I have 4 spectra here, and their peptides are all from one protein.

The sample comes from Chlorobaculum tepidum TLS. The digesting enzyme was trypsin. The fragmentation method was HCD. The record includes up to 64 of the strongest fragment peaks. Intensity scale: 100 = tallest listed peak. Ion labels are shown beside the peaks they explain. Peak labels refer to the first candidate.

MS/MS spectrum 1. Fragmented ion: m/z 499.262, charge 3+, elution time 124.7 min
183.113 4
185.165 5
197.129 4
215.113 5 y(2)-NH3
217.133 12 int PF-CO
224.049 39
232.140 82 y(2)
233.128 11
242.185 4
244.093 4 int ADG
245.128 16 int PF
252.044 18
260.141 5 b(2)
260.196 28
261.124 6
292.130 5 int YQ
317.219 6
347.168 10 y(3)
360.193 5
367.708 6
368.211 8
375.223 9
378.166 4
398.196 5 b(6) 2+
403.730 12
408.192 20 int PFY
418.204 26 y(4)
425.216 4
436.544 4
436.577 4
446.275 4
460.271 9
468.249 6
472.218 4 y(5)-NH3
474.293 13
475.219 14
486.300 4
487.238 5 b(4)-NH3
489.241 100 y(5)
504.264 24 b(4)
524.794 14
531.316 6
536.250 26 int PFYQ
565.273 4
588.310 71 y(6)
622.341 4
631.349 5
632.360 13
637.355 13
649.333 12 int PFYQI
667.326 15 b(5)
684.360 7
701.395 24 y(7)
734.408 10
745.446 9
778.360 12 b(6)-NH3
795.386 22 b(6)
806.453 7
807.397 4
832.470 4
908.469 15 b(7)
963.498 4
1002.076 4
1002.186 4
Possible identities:
* KMPFYQIVAADGR [99%]

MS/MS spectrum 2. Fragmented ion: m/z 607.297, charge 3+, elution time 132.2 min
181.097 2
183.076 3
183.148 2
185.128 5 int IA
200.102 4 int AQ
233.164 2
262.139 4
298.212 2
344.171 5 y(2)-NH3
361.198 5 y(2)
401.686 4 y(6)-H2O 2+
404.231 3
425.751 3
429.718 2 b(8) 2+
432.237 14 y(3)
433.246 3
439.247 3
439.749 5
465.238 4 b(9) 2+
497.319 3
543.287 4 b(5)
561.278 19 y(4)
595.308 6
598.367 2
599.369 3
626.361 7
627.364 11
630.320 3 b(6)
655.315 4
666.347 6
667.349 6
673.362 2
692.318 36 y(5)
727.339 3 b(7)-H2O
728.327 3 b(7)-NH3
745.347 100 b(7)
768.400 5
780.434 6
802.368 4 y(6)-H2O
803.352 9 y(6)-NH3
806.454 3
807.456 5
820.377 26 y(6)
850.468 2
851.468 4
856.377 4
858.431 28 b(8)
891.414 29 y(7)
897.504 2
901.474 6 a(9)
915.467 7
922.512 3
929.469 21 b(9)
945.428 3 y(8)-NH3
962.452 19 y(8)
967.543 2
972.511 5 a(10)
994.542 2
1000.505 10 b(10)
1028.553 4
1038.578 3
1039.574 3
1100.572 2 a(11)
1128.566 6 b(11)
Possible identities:
* RGLSESDIAAQMEAWR [99%]
Another precursor seems to contribute: RIINEPTAAALAYGLDK/3 at m/z 606.00, with y(2) 262.139, b(4) 497.319, y(5) 595.308, b(5) 626.361, y(6) 666.347, y(8) 850.468

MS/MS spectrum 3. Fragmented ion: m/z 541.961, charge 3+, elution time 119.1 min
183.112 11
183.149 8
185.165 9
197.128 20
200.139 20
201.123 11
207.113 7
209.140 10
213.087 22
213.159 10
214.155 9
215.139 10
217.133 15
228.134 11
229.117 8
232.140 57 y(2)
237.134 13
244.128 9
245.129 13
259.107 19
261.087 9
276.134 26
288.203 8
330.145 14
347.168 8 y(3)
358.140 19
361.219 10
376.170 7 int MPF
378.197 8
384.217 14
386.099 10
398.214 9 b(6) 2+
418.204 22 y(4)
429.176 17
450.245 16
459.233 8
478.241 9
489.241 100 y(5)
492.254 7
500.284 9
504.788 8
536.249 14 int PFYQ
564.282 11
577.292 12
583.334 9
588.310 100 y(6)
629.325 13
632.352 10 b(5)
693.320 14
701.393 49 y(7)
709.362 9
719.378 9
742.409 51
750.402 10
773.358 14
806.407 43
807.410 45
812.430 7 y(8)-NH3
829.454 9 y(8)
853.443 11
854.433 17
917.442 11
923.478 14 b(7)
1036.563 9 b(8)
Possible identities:
* KKMPFYQIVAADGR [99%]

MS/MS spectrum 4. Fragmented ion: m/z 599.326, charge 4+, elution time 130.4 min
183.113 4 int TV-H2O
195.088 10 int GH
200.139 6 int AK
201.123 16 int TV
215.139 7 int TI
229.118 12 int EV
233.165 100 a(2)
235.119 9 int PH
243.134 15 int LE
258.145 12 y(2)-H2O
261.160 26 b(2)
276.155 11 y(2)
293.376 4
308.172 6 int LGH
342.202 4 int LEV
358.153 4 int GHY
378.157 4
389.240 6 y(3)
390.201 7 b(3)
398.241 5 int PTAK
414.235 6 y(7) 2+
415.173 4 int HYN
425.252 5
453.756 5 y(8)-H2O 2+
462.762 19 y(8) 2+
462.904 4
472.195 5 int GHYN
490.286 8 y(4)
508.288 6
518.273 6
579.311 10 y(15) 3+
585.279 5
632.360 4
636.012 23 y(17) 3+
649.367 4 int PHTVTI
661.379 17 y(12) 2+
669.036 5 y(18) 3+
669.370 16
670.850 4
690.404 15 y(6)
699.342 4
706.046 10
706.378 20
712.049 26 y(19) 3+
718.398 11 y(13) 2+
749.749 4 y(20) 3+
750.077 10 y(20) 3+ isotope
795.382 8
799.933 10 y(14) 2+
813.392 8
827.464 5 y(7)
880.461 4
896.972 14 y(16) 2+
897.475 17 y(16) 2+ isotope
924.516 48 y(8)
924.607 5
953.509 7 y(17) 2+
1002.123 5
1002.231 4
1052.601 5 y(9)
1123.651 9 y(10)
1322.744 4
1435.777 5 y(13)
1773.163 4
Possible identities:
* FLEVLGHYNPTAKPHTVTIEK [99%]

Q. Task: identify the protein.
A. Small ribosomal subunit protein bS16 (rpsP, Q8KD88).

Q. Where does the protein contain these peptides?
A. KKMPFYQIVAADGR (12-25), KMPFYQIVAADGR (13-25), FLEVLGHYNPTAKPHTVTIEK (32-52), RGLSESDIAAQMEAWR (87-102).

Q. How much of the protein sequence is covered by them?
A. Covered: 51 of 134 residues = 38%.